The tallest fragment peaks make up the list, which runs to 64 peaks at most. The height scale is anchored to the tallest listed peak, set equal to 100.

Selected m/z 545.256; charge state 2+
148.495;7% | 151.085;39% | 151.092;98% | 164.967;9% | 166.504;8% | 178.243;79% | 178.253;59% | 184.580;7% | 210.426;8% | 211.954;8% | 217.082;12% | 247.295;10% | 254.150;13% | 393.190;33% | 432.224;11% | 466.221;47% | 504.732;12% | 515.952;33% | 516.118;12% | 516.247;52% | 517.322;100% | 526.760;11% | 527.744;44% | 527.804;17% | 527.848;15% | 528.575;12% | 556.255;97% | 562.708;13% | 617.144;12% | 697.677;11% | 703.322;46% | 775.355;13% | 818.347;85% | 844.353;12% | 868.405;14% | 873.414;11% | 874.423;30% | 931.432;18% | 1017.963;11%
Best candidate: GTLDFYM(+15.99)AR
Posterior probability: 99%
Mods: oxidation on M7
Monoisotopic mass: 1088.4961 Da
Matched intensity: 36%
Bonds covered: 6 of 8
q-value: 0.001
Order taken from the database: G1-T2, A8-R9
Peak identities: 393.190 y3; 556.255 y4; 703.322 y5; 818.347 y6; 931.432 y7; 466.221 y7²⁺; 844.353 b7; 254.150 b3-H2O; 516.247 b5-H2O

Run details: Derived from Homo sapiens. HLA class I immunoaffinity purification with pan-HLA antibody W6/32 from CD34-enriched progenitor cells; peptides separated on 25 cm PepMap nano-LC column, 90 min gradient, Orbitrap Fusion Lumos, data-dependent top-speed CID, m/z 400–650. Sample details: material: CD34-enriched hematopoietic progenitor cells from mobilized blood; clinical group: benign (no hematological malignancy); extract: HLA class I peptides (W6/32 immunoaffinity); method: nano-LC-MS/MS, Orbitrap Fusion Lumos, CID, positive. Peptides analyzed as is, no protease digest. Acquired with CID fragmentation.